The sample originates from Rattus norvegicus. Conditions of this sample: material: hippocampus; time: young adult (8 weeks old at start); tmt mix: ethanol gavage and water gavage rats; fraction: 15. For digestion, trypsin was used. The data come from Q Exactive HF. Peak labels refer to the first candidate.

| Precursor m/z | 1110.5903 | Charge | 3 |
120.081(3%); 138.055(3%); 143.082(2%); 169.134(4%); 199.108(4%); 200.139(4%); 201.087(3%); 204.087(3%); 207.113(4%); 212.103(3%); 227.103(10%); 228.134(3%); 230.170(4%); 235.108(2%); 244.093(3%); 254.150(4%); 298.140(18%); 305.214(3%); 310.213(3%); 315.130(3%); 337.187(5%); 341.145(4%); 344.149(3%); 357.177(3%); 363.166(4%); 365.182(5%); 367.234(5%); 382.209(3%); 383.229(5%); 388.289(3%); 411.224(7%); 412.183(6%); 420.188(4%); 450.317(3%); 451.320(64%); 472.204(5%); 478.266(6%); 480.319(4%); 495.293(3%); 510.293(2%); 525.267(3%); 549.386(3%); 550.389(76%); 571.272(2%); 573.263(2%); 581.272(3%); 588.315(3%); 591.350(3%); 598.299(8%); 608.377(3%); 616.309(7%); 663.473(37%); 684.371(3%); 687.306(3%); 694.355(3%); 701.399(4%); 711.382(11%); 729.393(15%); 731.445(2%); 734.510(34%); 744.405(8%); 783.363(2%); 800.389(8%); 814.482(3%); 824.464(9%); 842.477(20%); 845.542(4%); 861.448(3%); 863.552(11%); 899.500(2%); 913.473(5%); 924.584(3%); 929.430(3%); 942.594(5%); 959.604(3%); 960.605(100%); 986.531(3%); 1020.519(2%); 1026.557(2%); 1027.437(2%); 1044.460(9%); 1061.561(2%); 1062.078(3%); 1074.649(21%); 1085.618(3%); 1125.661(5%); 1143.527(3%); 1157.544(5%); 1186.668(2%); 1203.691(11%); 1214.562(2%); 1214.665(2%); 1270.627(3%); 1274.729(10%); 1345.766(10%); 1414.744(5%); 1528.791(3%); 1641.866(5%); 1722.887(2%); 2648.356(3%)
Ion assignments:
| m/z | ion |
|---|---|
| 960.605 | y_6 |
| 550.389 | y_2 |
| 451.320 | y_1 |
| 663.473 | y_3 |
| 734.510 | y_4 |
| 1074.649 | y_7 |
| 842.477 | b_8 |
| 298.140 | int PEA |
| 729.393 | b_7 |
| 711.382 | b_7-H2O |
| 863.552 | y_5 |
| 1203.691 | y_8 |
| 227.103 | int PE |
| 1274.729 | y_9 |
| 1345.766 | y_10 |
| 824.464 | b_8-H2O |
| 598.299 | b_6-H2O |
| 411.224 | int PEAI |
| 616.309 | b_6 |
| 412.183 | int AENP |
| 942.594 | y_6-H2O |
| 472.204 | int NIED |
| 1414.744 | b_15 |
| 1641.866 | b_17 |
| 367.234 | int GPVL |
| 207.113 | a_2 |
| 199.108 | int PE-CO |
| 701.399 | a_7 |
| 480.319 | int PVLIG |
| 254.150 | int GPV |
| 341.145 | int ENP |
| 363.166 | b_3 |
| 845.542 | y_5-H2O |
| 420.188 | b_4 |
| 200.139 | int NI-CO |
| 310.213 | int PVL |
| 212.103 | int NP |
| 120.081 | imm(F) |
| 814.482 | a_8 |
| 315.130 | int AEN |
| 986.531 | b_10 |
| 228.134 | int NI |
| 588.315 | a_6 |
| 305.214 | whole tag |
| 382.209 | int QGPV |
| 201.087 | int AE |
| 244.093 | int EN |
| 357.177 | int NIE |
| 1186.668 | y_8-NH3 |
| 235.108 | b_2 |
| 899.500 | b_9 |
| 510.293 | int PEAIV |
| 143.082 | int AA |
Match: SFQGPVLIGSSQGGVNIEDVAAENPEAIVK(tmtpro) (very high)
Mods: a TMTpro tag on K30
Theoretical neutral mass: 3328.7475 Da
Intensity explained: 78%
Neutral mass: 3328.749 Da
Order not shown by the fragments: S1-F2, P5-V6, S11-V15, N16-I17, E18-V20